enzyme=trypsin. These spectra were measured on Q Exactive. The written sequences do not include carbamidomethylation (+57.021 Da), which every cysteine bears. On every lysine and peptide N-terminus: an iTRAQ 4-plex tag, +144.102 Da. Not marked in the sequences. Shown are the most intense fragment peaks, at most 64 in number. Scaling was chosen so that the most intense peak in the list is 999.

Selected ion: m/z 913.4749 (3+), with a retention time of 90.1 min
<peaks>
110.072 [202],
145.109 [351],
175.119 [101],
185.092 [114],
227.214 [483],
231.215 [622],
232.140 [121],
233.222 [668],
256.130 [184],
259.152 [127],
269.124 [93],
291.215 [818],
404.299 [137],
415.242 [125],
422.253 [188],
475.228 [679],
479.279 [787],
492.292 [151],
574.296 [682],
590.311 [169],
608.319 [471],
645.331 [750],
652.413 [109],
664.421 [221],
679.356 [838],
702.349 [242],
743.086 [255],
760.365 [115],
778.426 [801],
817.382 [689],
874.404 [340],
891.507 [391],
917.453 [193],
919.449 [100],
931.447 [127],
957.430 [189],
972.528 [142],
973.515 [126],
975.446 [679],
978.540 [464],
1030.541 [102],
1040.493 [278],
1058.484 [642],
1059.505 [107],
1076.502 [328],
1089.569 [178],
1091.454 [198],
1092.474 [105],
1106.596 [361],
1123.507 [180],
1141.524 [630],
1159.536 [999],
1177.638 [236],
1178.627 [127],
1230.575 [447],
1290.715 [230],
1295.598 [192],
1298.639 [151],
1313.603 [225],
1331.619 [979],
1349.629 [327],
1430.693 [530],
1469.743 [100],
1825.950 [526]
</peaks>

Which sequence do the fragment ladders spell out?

For the precursor at m/z 913.4749 in charge state 3+, the neutral mass is 2737.403 Da.

Beginning at water plus a proton (19.018), read the y ions from the C-terminus:
y1 291.215: +272.197 = K(+144.10)
y2 422.253: +131.038 = M
y3 479.279: +57.026 = G
y4 608.319: +129.040 = E
y5 679.356: +71.037 = A
y6 778.426: +99.070 = V
y7 891.507: +113.081 = L/I
y8 978.540: +87.033 = S
y9 1106.596: +128.056 = Q
y10 1177.638: +71.042 = A
y11 1290.715: +113.077 = L/I
From the last y ion to the whole peptide (MH+): 1447.70 = an unread stretch

From the N-terminus, the b series, with one proton (1.007) as its origin:
b? 475.228: +474.221 = an unread stretch
b? 574.296: +99.068 = V
b? 645.331: +71.035 = A
b? 702.349: +57.018 = G
b? 817.382: +115.033 = D
b? 874.404: +57.022 = G
b? 975.446: +101.042 = T
b? 1076.502: +101.056 = T
b? 1349.629: +273.127 = a gap that fits C(+57.02) + L/I, or S + W (order open)

Given the precursor mass, the b ion at 1349.629 and the y ion at 1290.715 break bonds that are 99.07 apart: V

So far the sequence reads <474.221>VAGDGTT<273.127>VLAQSLVAEGMK, with masses in place of the unread parts. L is written for L/I.

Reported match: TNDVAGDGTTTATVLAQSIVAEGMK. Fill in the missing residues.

474.221 Da is (itraq4)-TND, whose residues add up to 474.220.
273.127 Da is TAT, whose residues add up to 273.132.
Total: 2737.405 Da calculated, 2737.403 Da from the precursor.

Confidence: 0.99
Peak identities: 1159.536 b11-H2O+ | 1331.619 b13-H2O+ | 679.356 y5+ | 291.215 y1+ | 778.426 y6+ | 479.279 y3+ | 645.331 b5+ | 817.382 b7+ | 574.296 b4+ | 475.228 b3+ | 975.446 b9+ | 1058.484 b10-H2O+ | 1430.693 b14-H2O+ | 608.319 y4+ | 978.540 y8+ | 1230.575 b12-H2O+ | 891.507 y7+ | 1106.596 y9+ | 145.109 cleaved tag | 874.404 b8+ | 1076.502 b10+ | 1349.629 b13+ | 702.349 b6+ | 1177.638 y10+ | 1290.715 y11+ | 957.430 b9-H2O+ | 422.253 y2+ | 1089.569 y9-NH3+ | 590.311 y4-H2O+